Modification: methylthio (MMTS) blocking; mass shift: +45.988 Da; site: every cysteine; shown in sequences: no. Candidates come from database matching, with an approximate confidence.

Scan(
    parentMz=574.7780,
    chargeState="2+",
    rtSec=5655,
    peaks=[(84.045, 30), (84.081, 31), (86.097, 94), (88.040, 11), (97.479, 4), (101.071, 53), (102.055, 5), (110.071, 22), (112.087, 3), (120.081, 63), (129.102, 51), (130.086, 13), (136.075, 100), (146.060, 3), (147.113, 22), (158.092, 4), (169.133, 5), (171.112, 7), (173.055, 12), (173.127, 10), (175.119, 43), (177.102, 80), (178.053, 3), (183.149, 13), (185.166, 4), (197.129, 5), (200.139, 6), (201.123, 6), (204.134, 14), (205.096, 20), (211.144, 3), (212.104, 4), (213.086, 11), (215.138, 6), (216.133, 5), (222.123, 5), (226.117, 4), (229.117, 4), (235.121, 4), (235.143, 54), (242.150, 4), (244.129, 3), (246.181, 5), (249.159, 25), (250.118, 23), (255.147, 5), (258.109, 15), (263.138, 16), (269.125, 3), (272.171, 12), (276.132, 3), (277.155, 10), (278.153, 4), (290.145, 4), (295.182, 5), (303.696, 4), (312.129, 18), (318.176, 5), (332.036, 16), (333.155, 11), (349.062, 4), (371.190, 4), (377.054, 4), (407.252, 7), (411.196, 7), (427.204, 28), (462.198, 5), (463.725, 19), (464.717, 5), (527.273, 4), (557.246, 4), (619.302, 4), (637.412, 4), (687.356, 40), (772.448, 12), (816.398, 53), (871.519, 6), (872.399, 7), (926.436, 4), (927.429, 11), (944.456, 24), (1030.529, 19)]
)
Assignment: GFQELFHDR
Chance of being right: 99%
Close rivals: n/a
Precursor mass error: +0.3 ppm
Species: Saccharomyces cerevisiae
Measured neutral mass: 1147.541 Da
Order taken from the database: G1-F2, L5-F6
Ions assigned: 86.097 [immonium L/I] | 177.102 [a2] | 120.081 [immonium F] | 101.071 [immonium Q] | 816.398 [y6] | 175.119 [y1] | 687.356 [y5] | 84.045 [immonium E-18] | 427.204 [y3] | 944.456 [y7] | 110.071 [immonium H] | 205.096 [b2] | 463.725 [y7-18^2+] | 258.109 [internal QE] | 333.155 [b3] | 927.429 [y7-17] | 88.040 [immonium D] | 462.198 [b4] | 102.055 [immonium E] | 158.092 [y1-17] | 290.145 [y2] | 557.246 [y4-17] | 371.190 [internal QEL] | 112.087 [immonium R-17] | 276.132 [internal FQ]

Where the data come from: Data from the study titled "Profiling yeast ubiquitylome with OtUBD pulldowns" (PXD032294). Taxon: Saccharomyces cerevisiae. The sample: material: whole cell lysate, affinity pulldown eluate; medium: YPD; time: mid-exponential phase. Protease: trypsin. Instrument for these spectra: Q Exactive.